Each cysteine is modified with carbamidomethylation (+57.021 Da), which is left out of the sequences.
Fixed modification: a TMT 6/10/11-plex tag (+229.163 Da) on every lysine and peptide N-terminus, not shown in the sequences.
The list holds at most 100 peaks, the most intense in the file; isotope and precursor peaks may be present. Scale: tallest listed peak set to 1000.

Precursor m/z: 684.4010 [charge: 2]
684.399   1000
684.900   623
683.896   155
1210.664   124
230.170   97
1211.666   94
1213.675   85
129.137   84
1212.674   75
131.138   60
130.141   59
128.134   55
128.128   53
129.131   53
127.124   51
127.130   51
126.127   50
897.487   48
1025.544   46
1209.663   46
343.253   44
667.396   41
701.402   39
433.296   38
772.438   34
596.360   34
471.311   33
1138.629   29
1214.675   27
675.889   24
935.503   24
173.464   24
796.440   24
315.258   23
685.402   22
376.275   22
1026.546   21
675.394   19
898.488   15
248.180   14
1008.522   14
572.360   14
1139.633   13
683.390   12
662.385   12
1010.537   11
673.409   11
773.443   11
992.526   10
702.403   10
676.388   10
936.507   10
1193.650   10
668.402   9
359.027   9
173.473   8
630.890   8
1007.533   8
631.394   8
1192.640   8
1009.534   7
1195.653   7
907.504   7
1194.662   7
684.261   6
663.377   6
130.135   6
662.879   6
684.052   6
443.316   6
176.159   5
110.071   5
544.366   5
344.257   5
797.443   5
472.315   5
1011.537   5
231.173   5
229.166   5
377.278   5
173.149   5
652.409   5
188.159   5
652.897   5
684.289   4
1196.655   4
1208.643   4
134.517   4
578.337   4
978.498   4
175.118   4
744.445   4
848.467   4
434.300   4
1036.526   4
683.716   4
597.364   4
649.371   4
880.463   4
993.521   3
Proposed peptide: LQTEAYGK
Posterior probability: 99%
Close rivals: none
Modified residues: only the fixed ones
Formula: C56[13C]8H104N12[15N]2O18
Calculated mass: 1366.7862 Da
Mass error: +0.9 ppm
Matched intensity: 77%
Bond coverage: 7 of 7
Measured neutral mass: 1366.787 Da
Order taken from the database: none
Assignments: 684.399 = precursor²⁺, 684.900 = precursor²⁺+i, 230.170 = whole tag, 129.137 = reporter ion, 131.138 = reporter ion, 130.141 = reporter ion, 128.134 = reporter ion, 128.128 = reporter ion, 129.131 = reporter ion, 127.124 = reporter ion, 127.130 = reporter ion, 126.127 = reporter ion, 897.487 = y6, 1025.544 = y7, 343.253 = b1, 667.396 = y4, 701.402 = b4, 433.296 = y2, 772.438 = b5, 596.360 = y3, 471.311 = b2, 675.889 = precursor-NH3²⁺, 935.503 = b6, 796.440 = y5, 315.258 = a1, 685.402 = precursor²⁺+2i, 376.275 = y1, 1026.546 = y7+i, 675.394 = precursor-H2O²⁺, 898.488 = y6+i, 1008.522 = y7-NH3, 572.360 = b3, 673.409 = a4, 773.443 = b5+i, 992.526 = b7, 702.403 = b4+i, 676.388 = precursor-NH3²⁺+i, 936.507 = b6+i, 668.402 = y4+i, 1007.533 = y7-H2O, 1009.534 = y7-NH3+i, 907.504 = a6, 130.135 = reporter ion, 443.316 = a2, 544.366 = a3, 344.257 = b1+i, 797.443 = y5+i, 472.315 = b2+i, 231.173 = whole tag+i, 377.278 = y1+i, 744.445 = a5, 434.300 = y2+i, 597.364 = y3+i, 880.463 = y6-NH3, 993.521 = b7+i

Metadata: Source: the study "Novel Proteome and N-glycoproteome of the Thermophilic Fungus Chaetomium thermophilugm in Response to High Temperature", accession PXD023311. The specimen is from Thermochaetoides thermophila. Recorded for this sample: strain: CGMCC 3.17990; material: mycelium; medium: CCM medium; time: 3 days growth; temperature: 30, 50 and 55 °C mixed in one TMT set; fraction: 5. For digestion, trypsin was used. Data were collected with HCD fragmentation on Q Exactive Plus.